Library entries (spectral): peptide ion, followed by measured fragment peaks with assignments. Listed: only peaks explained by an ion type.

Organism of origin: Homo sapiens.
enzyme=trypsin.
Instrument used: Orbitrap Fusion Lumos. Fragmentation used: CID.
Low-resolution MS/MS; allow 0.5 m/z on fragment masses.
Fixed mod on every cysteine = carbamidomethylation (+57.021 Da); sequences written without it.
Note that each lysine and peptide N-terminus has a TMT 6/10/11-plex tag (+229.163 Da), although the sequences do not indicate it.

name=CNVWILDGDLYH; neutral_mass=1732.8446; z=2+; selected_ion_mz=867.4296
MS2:
319.2=119 (y2)
390.2=42 (b1)
432.3=134 (y3)
504.2=71 (b2)
575.4=37 (a3)
603.4=250 (b3)
604.3=470 (y5)
719.4=142 (y6)
789.4=394 (b4)
790.5=43 (b4 iso1)
832.4=193 (y7)
858.6=237 (prec-H2O^2+)
902.5=643 (b5)
903.5=61 (b5 iso1)
945.6=84 (y8)
1015.6=274 (b6)
1112.6=60 (b7-H2O)
1130.6=818 (b7)
1131.6=176 (y9)
1187.6=43 (b8)
1302.7=569 (b9)
1303.8=39 (b9 iso1)
1415.8=584 (b10)
1578.8=999 (b11)
1579.8=92 (b11 iso1)
Confidence: very strong, 99%

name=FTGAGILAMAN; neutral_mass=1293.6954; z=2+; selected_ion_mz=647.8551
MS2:
204.1=114 (y2)
335.2=280 (y3)
406.3=252 (y4)
519.3=517 (y5)
606.4=103 (b4)
638.9=472 (prec-H2O^2+)
689.4=84 (y7)
776.5=796 (b6)
889.6=619 (b7)
918.6=103 (y10)
960.7=999 (b8)
1091.7=730 (b9)
1162.7=104 (b10)
Confidence: very strong, 99%

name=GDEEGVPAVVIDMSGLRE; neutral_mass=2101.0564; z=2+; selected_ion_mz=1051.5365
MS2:
402.3=154 (b2)
503.3=27 (a3)
531.3=70 (b3)
561.4=27 (y5)
632.3=49 (a4)
660.4=148 (b4)
674.5=23 (y6-H2O)
692.4=585 (y6)
693.5=16 (y6 iso1)
717.4=366 (b5)
788.5=360 (a6)
807.4=67 (y7)
816.4=611 (b6)
817.4=24 (b6 iso1)
920.5=85 (y8)
978.1=127 (b17^2+)
984.5=109 (b8)
985.4=11 (b8 iso1)
1019.6=153 (y9)
1020.8=16 (y9 iso1)
1042.7=48 (prec-H2O^2+)
1083.6=138 (b9)
1118.7=52 (y10)
1182.7=118 (b10)
1189.7=32 (y11)
1268.8=25 (y12-H2O)
1269.7=29 (y12-NH3)
1286.8=999 (y12)
1287.7=90 (y12 iso1)
1295.8=81 (b11)
1385.8=53 (y13)
1410.8=499 (b12)
1411.7=31 (b12 iso1)
1442.8=244 (y14)
1443.8=20 (y14 iso1)
1541.8=38 (b13)
1553.9=24 (y15-H2O)
1571.8=117 (y15)
1572.8=11 (y15 iso1)
1628.8=24 (b14)
1682.8=38 (y16-H2O)
1700.9=203 (y16)
1701.9=21 (y16 iso1)
1815.8=29 (y17)
Confidence: very strong, 99%

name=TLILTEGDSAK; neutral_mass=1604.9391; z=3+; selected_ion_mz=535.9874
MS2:
344.9=132 (y5-H2O^2+)
376.4=999 (y1)
386.5=107 (b5^2+)
442.2=490 (b6-H2O^2+)
447.4=393 (y2)
448.4=153 (y2 iso1)
451.1=132 (b6^2+)
557.5=112 (b3)
580.8=898 (b9^2+)
615.8=91 (b10^2+)
631.4=66 (y4-H2O)
649.5=69 (y4)
670.6=211 (b4)
688.4=142 (y5-H2O)
706.4=92 (y5)
753.6=24 (b5-H2O)
771.6=105 (b5)
900.6=52 (b6)
Confidence: very strong, 99%

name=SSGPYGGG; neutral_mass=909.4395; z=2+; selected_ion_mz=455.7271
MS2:
133.1=38 (y2)
190.1=256 (y3)
317.3=28 (b1)
404.3=60 (b2)
446.8=402 (prec-H2O^2+)
594.3=29 (y7)
721.5=999 (b5)
778.5=500 (b6)
Confidence: very strong, 99%

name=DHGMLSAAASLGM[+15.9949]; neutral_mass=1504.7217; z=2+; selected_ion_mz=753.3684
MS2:
223.2=52 (y2)
336.2=75 (y3)
423.2=98 (y4)
471.3=94 (b7^2+)
482.3=40 (b2)
494.3=78 (y5)
506.8=258 (b8^2+)
542.4=280 (b9^2+)
565.3=106 (y6)
576.9=999 (b10-H2O^2+)
585.8=274 (b10^2+)
633.4=424 (b11-H2O^2+)
636.4=59 (y7)
670.8=580 (b12^2+)
723.4=81 (y8)
744.5=258 (prec-H2O^2+)
783.5=105 (b5)
870.5=39 (b6)
923.4=42 (b7-H2O)
941.6=149 (b7)
1012.6=228 (b8)
1083.6=389 (b9)
1152.6=101 (b10-H2O)
1170.7=141 (b10)
1265.7=61 (b11-H2O)
1283.7=68 (b11)
1340.8=40 (b12)
Confidence: very strong, 99%